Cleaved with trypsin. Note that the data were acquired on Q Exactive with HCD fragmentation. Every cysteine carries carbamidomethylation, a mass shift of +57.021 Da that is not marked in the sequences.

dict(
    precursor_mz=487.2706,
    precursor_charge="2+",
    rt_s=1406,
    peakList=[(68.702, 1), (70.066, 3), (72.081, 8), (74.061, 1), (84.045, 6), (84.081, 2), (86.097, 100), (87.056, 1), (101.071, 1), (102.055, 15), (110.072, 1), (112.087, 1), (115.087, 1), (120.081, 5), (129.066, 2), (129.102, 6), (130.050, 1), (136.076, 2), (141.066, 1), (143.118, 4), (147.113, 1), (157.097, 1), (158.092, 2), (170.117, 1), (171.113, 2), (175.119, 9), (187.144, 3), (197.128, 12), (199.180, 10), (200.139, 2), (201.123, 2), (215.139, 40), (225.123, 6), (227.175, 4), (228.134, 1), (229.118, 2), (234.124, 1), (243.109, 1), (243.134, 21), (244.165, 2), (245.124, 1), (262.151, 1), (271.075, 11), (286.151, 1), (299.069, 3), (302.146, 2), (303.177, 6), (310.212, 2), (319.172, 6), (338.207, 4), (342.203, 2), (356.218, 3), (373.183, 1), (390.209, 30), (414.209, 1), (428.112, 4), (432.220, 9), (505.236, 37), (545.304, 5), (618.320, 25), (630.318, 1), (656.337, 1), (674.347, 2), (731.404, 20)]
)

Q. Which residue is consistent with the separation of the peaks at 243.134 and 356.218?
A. Gap of 113.084 observed, consistent with residue mass 113.084 for leucine or isoleucine (L/I).

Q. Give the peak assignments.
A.
- y1 +R, 175.119
- y2 +S, 262.151
- y3 +G, 319.172
- y4 +A, 390.209
- y5 +D, 505.236
- y6 +L, 618.320
- y7 +L, 731.404
- b2 +EL, 243.134
- b3 +L, 356.218
- y1-NH3, 158.092
- y2-NH3, 245.124
- y3-NH3, 302.146
- y4-NH3, 373.183
- b2-H2O, 225.123
- b3-H2O, 338.207
- a1, 102.055
- a2, 215.139
- AG-CO internal, 101.071
- AG internal, 129.066
- LL-CO internal, 199.180
- LD-CO internal, 201.123
- LL internal, 227.175
- LD internal, 229.118
- LLD internal, 342.203
- imm E-H2O, 84.045
- imm L/I, 86.097
- imm R-NH3, 112.087

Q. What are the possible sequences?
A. ELLLDAGSR (near certain)